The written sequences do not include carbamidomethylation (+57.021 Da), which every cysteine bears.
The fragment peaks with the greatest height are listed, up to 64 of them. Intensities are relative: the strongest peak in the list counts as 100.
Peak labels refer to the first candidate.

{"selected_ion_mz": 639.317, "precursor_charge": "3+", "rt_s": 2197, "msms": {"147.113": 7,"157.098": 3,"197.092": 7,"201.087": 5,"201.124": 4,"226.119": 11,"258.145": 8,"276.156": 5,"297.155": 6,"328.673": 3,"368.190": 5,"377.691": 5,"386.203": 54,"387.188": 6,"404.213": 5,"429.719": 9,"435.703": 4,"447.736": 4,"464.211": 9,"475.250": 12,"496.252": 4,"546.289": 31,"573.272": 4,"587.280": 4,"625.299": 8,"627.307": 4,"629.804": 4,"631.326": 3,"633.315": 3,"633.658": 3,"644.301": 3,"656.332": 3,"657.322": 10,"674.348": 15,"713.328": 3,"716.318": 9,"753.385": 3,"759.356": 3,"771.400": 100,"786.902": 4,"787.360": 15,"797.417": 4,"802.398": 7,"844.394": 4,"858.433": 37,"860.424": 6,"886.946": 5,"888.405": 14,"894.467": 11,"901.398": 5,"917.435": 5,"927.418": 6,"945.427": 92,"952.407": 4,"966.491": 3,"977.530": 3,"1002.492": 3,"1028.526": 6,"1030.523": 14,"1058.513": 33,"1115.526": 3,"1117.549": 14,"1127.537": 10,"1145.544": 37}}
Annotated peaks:
147.113  y1 +K
276.156  y2 +E
404.213  y3 +Q
475.250  y4 +A
546.289  y5 +A
674.348  y6 +Q
771.400  y7 +P
386.203  y7 2+
858.433  y8 +S
429.719  y8 2+
786.902  y15 2+
886.946  y17 2+ +AE
587.280  b5
716.318  b6 +E
787.360  b7 +A
888.405  b8 +T
945.427  b9 +G
1058.513  b10 +L
1145.544  b11 +S
573.272  b11 2+
258.145  y2-H2O
387.188  y3-NH3
656.332  y6-H2O
657.322  y6-NH3
328.673  y6-H2O 2+
753.385  y7-H2O
377.691  y7-NH3 2+
197.092  b2-H2O
435.703  b8-H2O 2+
927.418  b9-H2O
464.211  b9-H2O 2+
1127.537  b11-H2O
917.435  a9
1030.523  a10
1117.549  a11
633.315  precursor-H2O 3+
201.087  internal AE
201.124  internal LS
226.119  internal PQ
297.155  internal PQA
368.190  internal PQAA
496.252  internal PQAAQ
Best match: (+42.01)-TAESREATGLSPQAAQEK (0.99)
Modified residues: acetylation on the N-terminus | Calculated mass: 1914.9283 Da | Source protein: Zinc finger protein with KRAB and SCAN domains 1 (ZKSCAN1, P17029) | Location: 3-20 | Organism: Homo sapiens | Neutral mass: 1914.929 Da | Stretches of unproven order: A2-E3, S4-R5

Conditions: Source organism: Homo sapiens. Sample details: strain: U2OS; treatment: untreated; time: 0 h; extract: His10-SUMO-2 conjugate purification (denaturing). Fragmentation technique: HCD.